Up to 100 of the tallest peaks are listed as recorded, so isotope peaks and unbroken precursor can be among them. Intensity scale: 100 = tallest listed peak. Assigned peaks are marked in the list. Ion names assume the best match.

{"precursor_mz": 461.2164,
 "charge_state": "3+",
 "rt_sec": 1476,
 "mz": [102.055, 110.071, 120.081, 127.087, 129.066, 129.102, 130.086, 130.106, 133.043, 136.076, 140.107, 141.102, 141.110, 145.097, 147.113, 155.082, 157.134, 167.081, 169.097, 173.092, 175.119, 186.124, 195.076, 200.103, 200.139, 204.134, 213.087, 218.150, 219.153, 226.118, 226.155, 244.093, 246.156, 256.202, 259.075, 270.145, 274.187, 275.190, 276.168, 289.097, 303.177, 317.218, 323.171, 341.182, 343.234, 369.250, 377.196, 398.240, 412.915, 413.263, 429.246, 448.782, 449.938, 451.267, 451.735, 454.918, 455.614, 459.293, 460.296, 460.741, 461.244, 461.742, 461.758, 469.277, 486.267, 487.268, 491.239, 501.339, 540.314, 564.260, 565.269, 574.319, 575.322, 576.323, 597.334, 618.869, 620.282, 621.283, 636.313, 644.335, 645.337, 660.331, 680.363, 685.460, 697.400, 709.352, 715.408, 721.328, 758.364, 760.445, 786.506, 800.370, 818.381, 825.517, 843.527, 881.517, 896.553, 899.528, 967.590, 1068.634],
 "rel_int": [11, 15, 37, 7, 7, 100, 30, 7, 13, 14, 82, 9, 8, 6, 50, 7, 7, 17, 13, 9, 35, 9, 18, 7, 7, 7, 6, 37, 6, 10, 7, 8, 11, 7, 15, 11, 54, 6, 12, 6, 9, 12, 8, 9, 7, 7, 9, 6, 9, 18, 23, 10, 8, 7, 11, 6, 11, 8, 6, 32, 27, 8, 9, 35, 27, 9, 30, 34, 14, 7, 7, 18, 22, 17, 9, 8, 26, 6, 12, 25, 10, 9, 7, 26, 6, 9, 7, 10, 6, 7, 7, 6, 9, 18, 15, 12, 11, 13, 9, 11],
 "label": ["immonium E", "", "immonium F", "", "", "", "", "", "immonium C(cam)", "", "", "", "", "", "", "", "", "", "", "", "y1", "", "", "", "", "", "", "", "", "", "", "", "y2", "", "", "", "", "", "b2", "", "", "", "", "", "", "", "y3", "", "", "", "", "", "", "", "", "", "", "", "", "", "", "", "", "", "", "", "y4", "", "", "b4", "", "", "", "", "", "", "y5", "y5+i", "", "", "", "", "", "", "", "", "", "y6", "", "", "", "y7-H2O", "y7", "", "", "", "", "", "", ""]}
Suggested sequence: FKQC[Carbamidomethyl]PTENMAR
Confidence in the match: very likely, 90%
Mods: carbamidomethylation on C4; Precursor error: -0.3 ppm; Bond coverage: 8 of 10; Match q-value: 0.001; Source protein: U4/U6 small nuclear ribonucleoprotein Prp3 (PRPF3, O43395)

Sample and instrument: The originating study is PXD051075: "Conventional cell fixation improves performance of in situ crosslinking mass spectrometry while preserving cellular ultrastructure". Species listed for the study: Escherichia coli and Homo sapiens. Conditions of this sample: strain: A549; material: cells; treatment: 4% formaldehyde fixation; dose: 1 mM labeling reagent; time: 30 min labeling; medium: Ham's F-12K with 10% FBS. Protein cleavage by trypsin. Precursors were fragmented using HCD; instrument: Orbitrap Eclipse.